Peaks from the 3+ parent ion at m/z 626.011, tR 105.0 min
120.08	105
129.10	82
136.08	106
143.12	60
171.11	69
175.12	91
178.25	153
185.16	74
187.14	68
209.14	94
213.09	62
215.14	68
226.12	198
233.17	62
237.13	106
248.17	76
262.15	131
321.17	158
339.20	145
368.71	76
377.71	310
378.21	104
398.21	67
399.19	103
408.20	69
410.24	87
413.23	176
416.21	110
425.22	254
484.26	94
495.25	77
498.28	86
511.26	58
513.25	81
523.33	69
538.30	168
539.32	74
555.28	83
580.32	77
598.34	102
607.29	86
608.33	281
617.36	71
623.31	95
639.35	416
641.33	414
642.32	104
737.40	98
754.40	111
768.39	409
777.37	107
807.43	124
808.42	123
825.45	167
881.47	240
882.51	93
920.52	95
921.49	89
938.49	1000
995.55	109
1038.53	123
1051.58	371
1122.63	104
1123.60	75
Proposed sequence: QSVTPQLALGLETLYSR (0.99)
Modified residues: none | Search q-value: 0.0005 | Order not shown by the fragments: Q1-T4, P5-Q6
Peak identities:
immonium Y 136.08
y1 175.12
PQ internal 226.12
y2 262.15
PQL internal 339.20
b4-H2O 398.21
b4-NH3 399.19
PQLA internal 410.24
b4 416.21
y3 425.22
b5-H2O 495.25
PQLAL internal 523.33
y4 538.30
b6-H2O 623.31
y5 639.35
b6 641.33
b7 754.40
y6 768.39
b8-H2O 807.43
b8-NH3 808.42
b8 825.45
y7 881.47
b9-H2O 920.52
b9-NH3 921.49
y8 938.49
b10 995.55
y9 1051.58
y10 1122.63

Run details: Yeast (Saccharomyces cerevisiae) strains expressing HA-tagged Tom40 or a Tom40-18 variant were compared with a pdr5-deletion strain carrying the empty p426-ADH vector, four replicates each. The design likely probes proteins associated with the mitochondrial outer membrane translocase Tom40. The sample: organism: Saccharomyces cerevisiae. Digestion protease: trypsin. The fragments were produced by HCD.